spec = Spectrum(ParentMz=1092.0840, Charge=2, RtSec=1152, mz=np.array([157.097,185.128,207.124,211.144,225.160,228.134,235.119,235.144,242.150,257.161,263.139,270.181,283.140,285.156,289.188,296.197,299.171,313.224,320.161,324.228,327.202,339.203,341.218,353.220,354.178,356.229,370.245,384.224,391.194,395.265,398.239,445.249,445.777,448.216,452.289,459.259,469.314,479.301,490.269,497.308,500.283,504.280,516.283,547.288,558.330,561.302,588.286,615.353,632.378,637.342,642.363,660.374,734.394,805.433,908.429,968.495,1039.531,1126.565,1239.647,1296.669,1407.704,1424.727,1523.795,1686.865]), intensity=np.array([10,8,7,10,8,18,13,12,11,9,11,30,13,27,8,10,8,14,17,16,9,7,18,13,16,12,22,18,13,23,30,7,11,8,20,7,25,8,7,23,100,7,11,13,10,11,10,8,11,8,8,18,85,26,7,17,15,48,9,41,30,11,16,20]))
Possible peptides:
- GVLAGVYVQGISAYAPHPNAAK [confident]
PTMs: none
Elemental formula: C100H155N27O28
Monoisotopic mass: 2182.1535 Da
Mass error: -0.0 ppm
Matched intensity: 78%
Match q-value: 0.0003
Neutral mass: 2182.153 Da
Order not fixed by the main ion series: G1-V2, P18-N19, A20-K22
Fragment annotation:
m/z 289.188: y(3)
m/z 500.283: y(5)
m/z 637.342: y(6)
m/z 734.394: y(7)
m/z 805.433: y(8)
m/z 968.495: y(9)
m/z 1039.531: y(10)
m/z 1126.565: y(11)
m/z 1239.647: y(12)
m/z 1296.669: y(13)
m/z 1424.727: y(14)
m/z 1523.795: y(15)
m/z 1686.865: y(16)
m/z 157.097: b(2)
m/z 270.181: b(3)
m/z 341.218: b(4)
m/z 398.239: b(5)
m/z 497.308: b(6)
m/z 660.374: b(7)
m/z 1407.704: y(14)-NH3
m/z 479.301: b(6)-H2O
m/z 642.363: b(7)-H2O
m/z 313.224: a(4)
m/z 370.245: a(5)
m/z 469.314: a(6)
m/z 632.378: a(7)
m/z 185.128: internal-LA
m/z 207.124: internal-PH-CO
m/z 228.134: internal-VQ
m/z 235.119: internal-PH
m/z 235.144: internal-VY-CO
m/z 242.150: internal-LAG
m/z 263.139: internal-VY
m/z 283.140: internal-PNA
m/z 285.156: internal-VQG
m/z 299.171: internal-QGI
m/z 320.161: internal-GVY
m/z 354.178: internal-PNAA
m/z 391.194: internal-YVQ
m/z 448.216: internal-YVQG
m/z 490.269: internal-VYVQ
m/z 588.286: internal-PHPNAA

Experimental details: The peptides result from digestion with trypsin. Run on Q Exactive, fragmented with HCD.